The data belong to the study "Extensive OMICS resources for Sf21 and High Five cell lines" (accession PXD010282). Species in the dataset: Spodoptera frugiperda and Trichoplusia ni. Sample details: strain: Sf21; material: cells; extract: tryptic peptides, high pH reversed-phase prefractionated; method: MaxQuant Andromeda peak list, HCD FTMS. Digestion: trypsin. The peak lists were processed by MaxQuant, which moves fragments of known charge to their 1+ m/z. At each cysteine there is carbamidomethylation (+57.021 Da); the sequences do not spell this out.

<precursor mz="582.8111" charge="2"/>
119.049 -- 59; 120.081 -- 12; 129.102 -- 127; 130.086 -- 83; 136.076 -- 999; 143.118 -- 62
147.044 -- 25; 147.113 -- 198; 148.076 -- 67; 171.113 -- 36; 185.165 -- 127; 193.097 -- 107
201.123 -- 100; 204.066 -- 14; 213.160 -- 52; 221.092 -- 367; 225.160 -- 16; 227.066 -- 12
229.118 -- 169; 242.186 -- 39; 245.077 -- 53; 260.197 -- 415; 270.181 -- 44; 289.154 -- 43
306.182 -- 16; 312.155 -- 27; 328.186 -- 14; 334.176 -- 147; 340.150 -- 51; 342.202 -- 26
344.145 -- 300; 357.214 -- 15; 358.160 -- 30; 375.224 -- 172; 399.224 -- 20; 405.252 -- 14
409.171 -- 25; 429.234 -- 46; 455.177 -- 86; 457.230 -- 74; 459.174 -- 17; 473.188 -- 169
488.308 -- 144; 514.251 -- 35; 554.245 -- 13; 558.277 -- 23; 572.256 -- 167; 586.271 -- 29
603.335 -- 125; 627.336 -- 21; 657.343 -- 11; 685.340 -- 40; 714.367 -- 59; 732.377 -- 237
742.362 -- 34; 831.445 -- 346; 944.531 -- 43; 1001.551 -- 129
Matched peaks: y1 (147.113), y2 (260.197), y3 (375.224), y4 (488.308), y5 (603.335), y6 (732.377), y7 (831.445), y8 (944.531), y9 (1001.551), b2 (221.092), b3 (334.176), y1-H2O (129.102), y1-NH3 (130.086), y2-H2O (242.186), y3-H2O (357.214), y6-H2O (714.367), a2 (193.097), a3 (306.182), GI-CO internal (143.118), GI internal (171.113), IV-CO internal (185.165), VE-CO internal (201.123), IV internal (213.160), ED-H2O internal (227.066), VE internal (229.118), ED internal (245.077), GIV internal (270.181), EDI-H2O internal (340.150), IVE internal (342.202), VED internal (344.145), EDI internal (358.160), GIVE internal (399.224), IVED internal (457.230), EDID internal (473.188), immonium Y (136.076)
Candidate sequences: {"YGIVEDIDIK": "99%"}
Theoretical neutral mass: 1163.6074 Da
Precursor error: +0.2 ppm
Intensity explained: 86%
Bonds covered: 9 of 9
Order taken from the database: none